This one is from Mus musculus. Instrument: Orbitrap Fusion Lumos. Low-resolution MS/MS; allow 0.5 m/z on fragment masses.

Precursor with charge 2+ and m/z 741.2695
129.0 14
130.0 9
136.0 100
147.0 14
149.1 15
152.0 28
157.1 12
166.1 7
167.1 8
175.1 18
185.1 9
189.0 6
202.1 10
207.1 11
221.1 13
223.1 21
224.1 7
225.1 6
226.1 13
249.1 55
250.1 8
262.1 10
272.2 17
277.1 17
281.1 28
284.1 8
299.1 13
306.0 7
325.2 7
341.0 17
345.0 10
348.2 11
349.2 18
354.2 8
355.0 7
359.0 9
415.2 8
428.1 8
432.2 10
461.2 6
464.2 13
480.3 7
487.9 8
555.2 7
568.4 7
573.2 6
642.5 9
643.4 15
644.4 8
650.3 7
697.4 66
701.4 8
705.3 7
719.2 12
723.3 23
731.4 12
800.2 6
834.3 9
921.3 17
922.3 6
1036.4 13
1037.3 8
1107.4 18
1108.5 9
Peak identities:
m/z 147.0: y1
m/z 262.1: y2
m/z 349.2: y3
m/z 464.2: y4
m/z 650.3: y6
m/z 277.1: b2
m/z 348.2: b3
m/z 129.0: y1-H2O
m/z 719.2: y7-H3PO4
m/z 800.2: y7-NH3
m/z 834.3: y8-H3PO4
m/z 921.3: y9-H3PO4
m/z 461.2: y9-H3PO4^2
m/z 1036.4: y10-H3PO4
m/z 1107.4: y11-H3PO4
m/z 249.1: a2
m/z 136.0: immonium Y
m/z 922.3: y9-H3PO4 isotope
m/z 1037.3: y10-H3PO4 isotope
m/z 1108.5: y11-H3PO4 isotope
Best candidate: LYADSDS[+79.9663]GEDSDK
Est. probability: 0.85
Next best: LYADS[+79.9663]DSGEDSDK, 0.10
Modified residues: phosphorylation on S7
Elemental formula: C56H85N14O31P
Calculated mass: 1480.5243 Da
Bonds covered: 7 of 12
From protein: Kinesin-like protein KIF1C (Kif1c, O35071)
Species: Mus musculus
Observed mass: 1480.524 Da